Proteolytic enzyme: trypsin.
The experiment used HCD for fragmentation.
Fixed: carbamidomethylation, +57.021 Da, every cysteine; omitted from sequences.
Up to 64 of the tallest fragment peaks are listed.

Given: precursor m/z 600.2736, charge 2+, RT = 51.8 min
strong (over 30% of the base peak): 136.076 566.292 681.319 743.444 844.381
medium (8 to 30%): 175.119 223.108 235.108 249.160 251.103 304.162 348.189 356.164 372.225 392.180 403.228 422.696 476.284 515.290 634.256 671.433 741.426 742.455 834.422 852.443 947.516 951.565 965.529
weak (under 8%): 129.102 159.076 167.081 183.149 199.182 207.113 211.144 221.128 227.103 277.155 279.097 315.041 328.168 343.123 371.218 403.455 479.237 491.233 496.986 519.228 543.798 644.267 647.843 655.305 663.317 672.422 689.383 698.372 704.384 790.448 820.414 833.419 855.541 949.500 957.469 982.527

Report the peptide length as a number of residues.
It has 9 residues.

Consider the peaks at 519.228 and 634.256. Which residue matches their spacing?
The observed gap, 115.028, agrees with the residue mass of aspartate (D), 115.027.

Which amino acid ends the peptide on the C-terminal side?
R, arginine.

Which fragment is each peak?
y1 175.119
y2 304.162
y3 403.228
y4 566.292
y5 681.319
y6 844.381
y6++ 422.696
y7 957.469
y7++ 479.237
b3 356.164
b4 519.228
b5 634.256
a3 328.168
a4 491.233
internal LY-CO 249.160
internal YD-CO 251.103
internal LY 277.155
internal YD 279.097
internal LYD 392.180
immonium Y 136.076

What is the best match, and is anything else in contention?
[Gln->pyro-Glu]-QMLYDYVER, very strong

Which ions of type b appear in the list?
b3, b4 and b5.

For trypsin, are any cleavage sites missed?
It has none.

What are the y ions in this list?
y1, y2, y3, y4, y5, y6 and y7.

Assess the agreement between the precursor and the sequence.
With a calculated m/z of 600.2737, the error comes to -0.2 ppm.